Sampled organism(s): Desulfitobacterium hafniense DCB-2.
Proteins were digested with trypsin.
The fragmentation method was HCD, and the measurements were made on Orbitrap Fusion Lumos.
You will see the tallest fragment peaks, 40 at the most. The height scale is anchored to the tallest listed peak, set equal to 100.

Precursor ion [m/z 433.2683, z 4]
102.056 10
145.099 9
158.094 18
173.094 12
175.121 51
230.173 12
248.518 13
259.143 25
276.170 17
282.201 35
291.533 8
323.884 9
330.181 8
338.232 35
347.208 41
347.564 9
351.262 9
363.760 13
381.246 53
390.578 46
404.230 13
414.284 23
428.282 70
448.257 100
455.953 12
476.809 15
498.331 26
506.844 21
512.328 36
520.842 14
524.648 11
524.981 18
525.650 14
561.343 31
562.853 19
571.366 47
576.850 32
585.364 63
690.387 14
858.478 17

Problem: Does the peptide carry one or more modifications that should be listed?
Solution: Yes. Modification(s): a TMT 6/10/11-plex tag on the N-terminus and a TMT 6/10/11-plex tag on K1.

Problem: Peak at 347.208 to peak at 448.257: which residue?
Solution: The peaks are 101.049 apart, matching threonine (T) with residue mass 101.048.

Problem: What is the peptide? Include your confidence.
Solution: (tmt)-K(tmt)REPAEITATR (0.99)

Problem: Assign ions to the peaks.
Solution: 102.06 (immonium E); 145.10 (internal TA-CO); 158.09 (y1-NH3); 173.09 (internal TA); 175.12 (y1); 230.17 (whole tag); 248.52 (b2+++); 259.14 (y2-NH3); 276.17 (y2); 291.53 (b3+++); 323.88 (b4+++); 330.18 (y3-NH3); 347.21 (y3); 347.56 (b5+++); 363.76 (b2-NH3++); 390.58 (b6+++); 428.28 (b3-NH3++); 448.26 (y4); 476.81 (b4-NH3++); 512.33 (b5-NH3++); 520.84 (b5++); 561.34 (y5); 576.85 (b6-NH3++); 585.36 (b6++); 690.39 (y6); 858.48 (y8)

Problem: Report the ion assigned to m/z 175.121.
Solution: m/z 175.121 = y1; the last residue (R), charge 1+.

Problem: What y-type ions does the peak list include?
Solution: y1, y2, y3, y4, y5, y6 and y8.

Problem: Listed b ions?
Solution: b2, b3, b4, b5 and b6.